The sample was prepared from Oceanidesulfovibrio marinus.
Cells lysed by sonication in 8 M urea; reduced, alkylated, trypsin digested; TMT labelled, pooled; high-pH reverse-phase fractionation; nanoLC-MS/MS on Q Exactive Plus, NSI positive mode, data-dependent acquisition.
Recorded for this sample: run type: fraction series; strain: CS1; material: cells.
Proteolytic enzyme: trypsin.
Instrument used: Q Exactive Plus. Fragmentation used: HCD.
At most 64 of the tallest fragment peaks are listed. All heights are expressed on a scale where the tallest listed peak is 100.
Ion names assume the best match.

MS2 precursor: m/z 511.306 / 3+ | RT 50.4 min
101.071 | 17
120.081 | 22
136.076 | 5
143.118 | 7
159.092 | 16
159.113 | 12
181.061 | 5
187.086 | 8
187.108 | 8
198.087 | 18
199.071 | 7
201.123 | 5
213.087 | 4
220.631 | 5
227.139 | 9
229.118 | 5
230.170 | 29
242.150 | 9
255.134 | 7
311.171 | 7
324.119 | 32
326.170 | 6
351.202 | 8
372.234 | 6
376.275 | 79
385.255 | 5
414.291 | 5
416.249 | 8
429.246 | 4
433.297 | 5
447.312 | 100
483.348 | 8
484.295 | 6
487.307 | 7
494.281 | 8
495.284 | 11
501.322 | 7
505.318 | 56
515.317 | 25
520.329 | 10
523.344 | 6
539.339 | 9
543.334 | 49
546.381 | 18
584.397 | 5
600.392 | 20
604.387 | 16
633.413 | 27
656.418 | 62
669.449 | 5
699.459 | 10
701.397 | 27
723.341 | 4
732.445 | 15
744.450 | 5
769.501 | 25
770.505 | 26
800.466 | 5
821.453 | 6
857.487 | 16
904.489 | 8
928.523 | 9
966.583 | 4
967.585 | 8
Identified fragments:
376.275: y(1)
505.318: y(2)
230.170: tag ion
701.397: b(3)
515.317: b(2)
857.487: b(5)
159.092: imm. W
604.387: y(3)
732.445: y(5)
928.523: b(6)
416.249: b(1)
487.307: y(2)-H2O
800.466: b(4)
Ranked matches:
- (tmt)-WVWVGAVEK(tmt) (99%)
Chemical formula: C69[13C]8H116N14[15N]2O16; Calculated monoisotopic mass: 1530.8964 Da; Intensity explained: 31%; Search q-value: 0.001; From protein: NADH-quinone oxidoreductase subunit D (nuoD, A0ABX6NP24); Protein positions: 113-121; Termini: one end was not made by the enzyme; Stretches of unproven order: none